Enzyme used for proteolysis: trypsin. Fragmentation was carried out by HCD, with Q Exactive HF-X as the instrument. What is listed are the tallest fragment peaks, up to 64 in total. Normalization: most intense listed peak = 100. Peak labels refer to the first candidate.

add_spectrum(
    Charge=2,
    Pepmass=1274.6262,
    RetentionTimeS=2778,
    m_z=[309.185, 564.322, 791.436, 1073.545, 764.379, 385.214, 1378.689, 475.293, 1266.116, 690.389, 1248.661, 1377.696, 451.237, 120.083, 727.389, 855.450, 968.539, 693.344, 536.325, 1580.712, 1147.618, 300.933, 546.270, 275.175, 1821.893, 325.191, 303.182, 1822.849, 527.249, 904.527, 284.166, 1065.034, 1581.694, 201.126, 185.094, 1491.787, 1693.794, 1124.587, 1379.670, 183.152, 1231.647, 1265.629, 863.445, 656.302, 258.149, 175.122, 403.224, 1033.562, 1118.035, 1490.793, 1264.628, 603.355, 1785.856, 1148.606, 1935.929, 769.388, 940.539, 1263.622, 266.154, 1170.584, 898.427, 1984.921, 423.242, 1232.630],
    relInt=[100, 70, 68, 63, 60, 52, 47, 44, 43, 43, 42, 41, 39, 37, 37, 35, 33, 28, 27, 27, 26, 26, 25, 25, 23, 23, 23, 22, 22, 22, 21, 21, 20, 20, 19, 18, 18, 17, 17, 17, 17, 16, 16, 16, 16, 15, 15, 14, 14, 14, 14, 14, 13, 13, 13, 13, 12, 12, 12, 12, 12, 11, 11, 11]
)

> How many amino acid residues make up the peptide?
Residue count: 22.

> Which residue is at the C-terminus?
R, that is, arginine.

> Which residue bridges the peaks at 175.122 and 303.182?
The gap equals 128.060 and corresponds to glutamine (Q), which has a residue mass of 128.059.

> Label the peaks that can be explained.
175.122,y1
303.182,y2
546.270,y4
693.344,y5
764.379,y6
863.445,y7
1263.622,y11
1580.712,y14
1693.794,y15
1984.921,y17
1118.035,y19^2
451.237,b4
564.322,b5
727.389,b6
855.450,b7
968.539,b8
1170.584,b10
423.242,a4
536.325,a5
940.539,a8
1265.629,precursor-H2O^2
1266.116,precursor-NH3^2
120.083,imm(F)
1264.628,y11+i

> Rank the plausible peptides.
LAEHLYQLSDDTNNAVAFNEQR
Certainty: 99%

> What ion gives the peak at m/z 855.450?
Peak at m/z 855.450, assigned b7: the first 7 residues (LAEHLYQ), charge 1+.

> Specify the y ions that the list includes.
y1, y2, y4, y5, y6, y7, y11, y14, y15, y17 and y19.

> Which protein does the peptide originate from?
DUF2508 domain-containing protein (BTBSAS_60040, A0A1D2KGL4, Brochothrix thermosphacta), residues 30 to 51.

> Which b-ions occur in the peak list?
b4, b5, b6, b7, b8 and b10.